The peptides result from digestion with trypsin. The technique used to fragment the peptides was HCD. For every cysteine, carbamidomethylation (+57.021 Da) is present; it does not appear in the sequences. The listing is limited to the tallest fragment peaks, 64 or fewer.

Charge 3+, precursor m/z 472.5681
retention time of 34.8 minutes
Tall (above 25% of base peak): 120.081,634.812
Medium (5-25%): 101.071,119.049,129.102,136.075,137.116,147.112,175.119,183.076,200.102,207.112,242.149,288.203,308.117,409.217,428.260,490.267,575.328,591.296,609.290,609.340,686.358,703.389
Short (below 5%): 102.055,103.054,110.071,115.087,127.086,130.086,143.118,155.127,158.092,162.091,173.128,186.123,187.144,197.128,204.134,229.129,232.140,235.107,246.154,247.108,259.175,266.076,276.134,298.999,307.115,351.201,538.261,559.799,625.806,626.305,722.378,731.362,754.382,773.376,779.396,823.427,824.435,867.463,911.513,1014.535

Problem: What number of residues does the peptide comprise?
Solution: 12 residues long.

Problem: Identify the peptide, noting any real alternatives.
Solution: FSSDRTIAQ(deam)YAR
Reliability: 0.99

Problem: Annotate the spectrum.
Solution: immonium F = 120.08 | y11(2+) = 634.81 | y10(2+) = 591.30 | y1 = 175.12 | immonium Y = 136.08 | a2 = 207.11 | y8(2+) = 490.27 | y5 = 609.29 | y3 = 409.22 | y11-17(2+) = 626.31 | y2-17 = 229.13 | y1-17 = 158.09 | y4 = 538.26 | y11-18(2+) = 625.81 | b2 = 235.11 | y2 = 246.15 | y6 = 722.38 | y7 isotope = 824.44 | y7 = 823.43

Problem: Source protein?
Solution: Glycogen phosphorylase, muscle form (PYGM, P11217), residues 812 to 823.

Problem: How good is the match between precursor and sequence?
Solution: Error in ppm: -1.1 (calculated m/z 472.5686).

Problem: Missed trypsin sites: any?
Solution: n = 1; after R5.